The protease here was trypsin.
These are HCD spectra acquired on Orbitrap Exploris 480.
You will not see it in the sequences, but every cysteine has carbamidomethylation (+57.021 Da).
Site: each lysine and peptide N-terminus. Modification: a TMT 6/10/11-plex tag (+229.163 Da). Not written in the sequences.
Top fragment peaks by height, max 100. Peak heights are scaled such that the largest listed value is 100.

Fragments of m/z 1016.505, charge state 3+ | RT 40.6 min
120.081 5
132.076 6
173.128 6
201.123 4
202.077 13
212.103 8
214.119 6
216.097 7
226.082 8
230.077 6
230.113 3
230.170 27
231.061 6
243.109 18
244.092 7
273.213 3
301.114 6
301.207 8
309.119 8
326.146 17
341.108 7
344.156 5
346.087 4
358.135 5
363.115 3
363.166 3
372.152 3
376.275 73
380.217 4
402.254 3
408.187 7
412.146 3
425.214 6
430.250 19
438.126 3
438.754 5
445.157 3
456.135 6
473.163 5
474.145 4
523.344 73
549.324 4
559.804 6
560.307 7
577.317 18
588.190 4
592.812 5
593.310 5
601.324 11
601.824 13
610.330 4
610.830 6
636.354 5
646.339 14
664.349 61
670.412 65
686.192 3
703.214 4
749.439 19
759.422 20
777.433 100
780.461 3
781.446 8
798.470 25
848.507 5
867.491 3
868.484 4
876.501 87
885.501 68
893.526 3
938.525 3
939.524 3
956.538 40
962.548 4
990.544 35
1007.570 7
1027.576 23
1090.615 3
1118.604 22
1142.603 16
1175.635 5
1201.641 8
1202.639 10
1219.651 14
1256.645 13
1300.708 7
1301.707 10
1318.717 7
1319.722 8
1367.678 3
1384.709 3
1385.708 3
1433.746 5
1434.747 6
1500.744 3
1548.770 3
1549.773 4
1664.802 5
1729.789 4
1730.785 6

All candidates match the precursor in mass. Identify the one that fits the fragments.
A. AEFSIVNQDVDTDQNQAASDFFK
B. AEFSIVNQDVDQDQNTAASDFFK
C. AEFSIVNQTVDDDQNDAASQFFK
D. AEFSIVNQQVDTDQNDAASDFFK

Answer: C
In terms of matched b and y ions, the counts are 15 for A, 11 for B, 23 for C and 11 for D.

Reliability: almost certain
Assignments: 120.08 = immonium F, 173.13 = internal-SI-CO, 201.12 = internal-SI, 212.10 = internal-QT-H2O, 214.12 = internal-VN, 216.10 = internal-SQ, 230.08 = internal-ND, 230.11 = internal-QT, 230.17 = intact tag, 231.06 = internal-DD, 243.11 = internal-NQ, 244.09 = internal-DQ, 273.21 = a1, 301.11 = internal-NDA, 301.21 = b1, 326.15 = internal-NQT-H2O, 344.16 = internal-NQT, 346.09 = internal-DDD, 358.14 = internal-DQN, 363.17 = internal-SQF, 372.15 = internal-NDAA, 376.28 = y1, 402.25 = a2, 430.25 = b2, 445.16 = internal-VDDD, 473.16 = internal-DDQN, 474.15 = internal-DDDQ, 523.34 = y2, 549.32 = a3, 577.32 = b3, 636.35 = a4, 646.34 = b4-H2O, 664.35 = b4, 670.41 = y3, 749.44 = a5, 759.42 = b5-H2O, 777.43 = b5, 780.46 = y4-H2O, 781.45 = y4-NH3, 798.47 = y4, 848.51 = a6, 867.49 = y5-H2O, 868.48 = y5-NH3, 876.50 = b6, 885.50 = y5, 938.53 = y6-H2O, 939.52 = y6-H2O+i, 956.54 = y6, 962.55 = a7, 990.54 = b7, 1027.58 = y7, 1090.62 = a8, 1118.60 = b8, 1142.60 = y8, 1201.64 = b9-H2O, 1202.64 = b9-H2O+i, 1219.65 = b9, 1256.65 = y9, 1300.71 = b10-H2O, 1301.71 = b10-H2O+i, 1318.72 = b10, 1319.72 = b10+i, 1367.68 = y10-NH3, 1384.71 = y10, 1385.71 = y10+i, 1433.75 = b11, 1434.75 = b11+i, 1548.77 = b12, 1549.77 = b12+i, 1729.79 = y13, 1730.79 = y13+i